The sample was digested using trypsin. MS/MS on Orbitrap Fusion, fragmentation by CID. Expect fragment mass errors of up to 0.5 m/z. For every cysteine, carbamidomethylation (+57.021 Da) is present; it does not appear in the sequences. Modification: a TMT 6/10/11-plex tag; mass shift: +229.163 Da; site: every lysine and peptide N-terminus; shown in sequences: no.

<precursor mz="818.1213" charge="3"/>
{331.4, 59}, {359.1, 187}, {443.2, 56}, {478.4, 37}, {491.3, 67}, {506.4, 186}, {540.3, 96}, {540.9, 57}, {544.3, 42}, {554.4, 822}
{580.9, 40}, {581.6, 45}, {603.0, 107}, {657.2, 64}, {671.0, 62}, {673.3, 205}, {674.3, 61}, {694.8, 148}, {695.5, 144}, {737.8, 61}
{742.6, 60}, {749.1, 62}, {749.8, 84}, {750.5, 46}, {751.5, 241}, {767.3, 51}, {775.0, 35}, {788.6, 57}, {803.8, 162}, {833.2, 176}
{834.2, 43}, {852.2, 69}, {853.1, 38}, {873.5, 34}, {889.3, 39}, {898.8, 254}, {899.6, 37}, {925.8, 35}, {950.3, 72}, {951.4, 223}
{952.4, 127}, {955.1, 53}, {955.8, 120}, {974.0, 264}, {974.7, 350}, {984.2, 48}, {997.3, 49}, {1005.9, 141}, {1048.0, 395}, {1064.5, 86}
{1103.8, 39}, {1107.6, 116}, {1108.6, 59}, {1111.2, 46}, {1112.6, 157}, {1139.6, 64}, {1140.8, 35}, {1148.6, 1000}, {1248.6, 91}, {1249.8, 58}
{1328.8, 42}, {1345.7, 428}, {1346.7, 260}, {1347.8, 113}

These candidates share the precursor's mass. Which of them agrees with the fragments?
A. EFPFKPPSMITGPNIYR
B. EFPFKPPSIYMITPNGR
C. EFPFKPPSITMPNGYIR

B.

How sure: firm
Interpreted peaks:
359.1 b1
443.2 y4
544.3 y5
554.4 b5^2+
603.0 b6^2+
657.2 y6
673.3 y12^2+
694.8 b8^2+
751.5 b9^2+
833.2 b10^2+
852.2 y13^2+
898.8 b11^2+
951.4 y8
952.4 y8 M+1
955.1 b12^2+
974.0 y15^2+
1005.9 b13^2+
1048.0 y16^2+
1064.5 y9
1107.6 b5
1108.6 b5 M+1
1111.2 b15^2+
1139.6 b16^2+
1248.6 y11
1249.8 y11 M+1
1345.7 y12
1346.7 y12 M+1